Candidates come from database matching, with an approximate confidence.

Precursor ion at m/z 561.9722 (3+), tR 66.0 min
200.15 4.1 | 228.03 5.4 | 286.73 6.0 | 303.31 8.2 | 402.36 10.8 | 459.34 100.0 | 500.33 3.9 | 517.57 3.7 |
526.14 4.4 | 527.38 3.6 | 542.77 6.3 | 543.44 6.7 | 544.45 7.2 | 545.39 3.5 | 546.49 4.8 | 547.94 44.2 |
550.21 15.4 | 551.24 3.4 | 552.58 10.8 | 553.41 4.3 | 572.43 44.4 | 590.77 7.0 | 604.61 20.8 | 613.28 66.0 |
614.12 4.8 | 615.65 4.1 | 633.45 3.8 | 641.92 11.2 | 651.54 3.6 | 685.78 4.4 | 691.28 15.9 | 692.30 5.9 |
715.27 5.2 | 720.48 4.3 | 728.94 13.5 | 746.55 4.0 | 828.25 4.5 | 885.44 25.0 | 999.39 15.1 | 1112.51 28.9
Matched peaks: 303.31: y2 +QR | 402.36: y3 +V | 459.34: y4 +G | 572.43: y5 +I | 286.73: y5 2+ | 550.21: y10 2+ | 728.94: y13 2+ +TQE | 228.03: b2 +NL | 715.27: b6 | 828.25: b7 +L | 885.44: b8 +G | 999.39: b9 +N | 500.33: b9 2+ | 1112.51: b10 +L | 613.28: b11 2+ +I | 641.92: b12 2+ +G | 691.28: b13 2+ +V | 547.94: b10-H2O 2+ | 604.61: b11-H2O 2+ | 746.55: b14-H2O 2+ | 200.15: a2
Sequence: NLTQEELGNLIGVQR
Probability: 99%
Modifications: none | Elemental formula: C71H122N22O25 | Theoretical neutral mass: 1682.8951 Da | Mass error: -0.2 ppm | Matched intensity: 82% | Bond coverage: 10 of 14 | Protein match: Helix-turn-helix transcriptional regulator (GAN91_28030, A0A6I0PUP9) | Location: 49-63 | Neutral mass: 1682.895 Da | Residues whose order the peaks leave open: N1-L2, T3-E5, Q14-R15

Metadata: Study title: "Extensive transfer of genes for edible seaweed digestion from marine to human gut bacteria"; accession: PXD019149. Material from Bacteroides thetaiotaomicron was analysed. Experimental condition: strain: 3731. For digestion, trypsin was used. Instrument = LTQ Orbitrap Classic; fragmentation = CID. Low-resolution MS/MS; allow 0.5 m/z on fragment masses.